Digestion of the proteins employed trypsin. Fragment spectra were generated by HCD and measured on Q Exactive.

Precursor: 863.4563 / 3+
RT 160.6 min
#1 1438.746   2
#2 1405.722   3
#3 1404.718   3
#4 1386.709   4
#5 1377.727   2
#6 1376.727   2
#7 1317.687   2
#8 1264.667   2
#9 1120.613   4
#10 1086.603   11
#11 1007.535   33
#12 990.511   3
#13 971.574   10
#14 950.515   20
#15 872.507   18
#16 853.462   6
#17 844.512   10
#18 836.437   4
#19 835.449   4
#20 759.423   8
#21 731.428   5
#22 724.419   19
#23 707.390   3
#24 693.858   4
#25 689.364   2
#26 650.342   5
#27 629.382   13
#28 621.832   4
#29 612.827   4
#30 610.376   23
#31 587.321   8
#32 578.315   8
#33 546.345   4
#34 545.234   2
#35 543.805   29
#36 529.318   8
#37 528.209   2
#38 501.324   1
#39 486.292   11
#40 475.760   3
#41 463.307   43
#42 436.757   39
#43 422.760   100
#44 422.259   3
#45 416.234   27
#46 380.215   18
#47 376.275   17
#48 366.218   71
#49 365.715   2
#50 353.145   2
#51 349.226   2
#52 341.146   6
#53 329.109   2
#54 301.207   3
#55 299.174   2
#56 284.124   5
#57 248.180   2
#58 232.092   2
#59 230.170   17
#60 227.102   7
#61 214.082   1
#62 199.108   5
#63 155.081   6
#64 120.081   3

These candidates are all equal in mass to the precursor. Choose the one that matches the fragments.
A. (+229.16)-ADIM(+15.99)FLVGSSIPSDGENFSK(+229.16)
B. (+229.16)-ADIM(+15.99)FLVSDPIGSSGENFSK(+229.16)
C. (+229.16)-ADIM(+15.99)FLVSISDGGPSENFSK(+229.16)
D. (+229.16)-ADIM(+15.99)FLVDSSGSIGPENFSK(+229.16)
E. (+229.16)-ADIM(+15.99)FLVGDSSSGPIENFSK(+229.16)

Answer: D
Matched b and y ions per candidate: 8 for A, 8 for B, 8 for C, 14 for D and 9 for E.

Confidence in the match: 90%
Fragment assignments: 120.081 imm. F, 214.082 int. SSG-H2O, 230.170 intact tag, 232.092 int. SSG, 284.124 int. GPE, 301.207 b(1), 341.146 int. PEN, 376.275 y(1), 416.234 b(2), 463.307 y(2), 475.760 y(6)++, 501.324 a(3), 529.318 b(3), 610.376 y(3), 707.390 y(4)-NH3, 724.419 y(4), 759.423 b(5)-CH4SO, 835.449 y(5)-H2O, 836.437 y(5)-NH3, 853.462 y(5), 872.507 b(6)-CH4SO, 950.515 y(6), 971.574 b(7)-CH4SO, 990.511 y(7)-NH3, 1007.535 y(7), 1086.603 b(8)-CH4SO, 1120.613 y(8), 1264.667 y(10), 1317.687 b(11)-CH4SO, 1404.718 b(12)-CH4SO, 1405.722 b(12)-CH4SO M+1, 1438.746 y(12)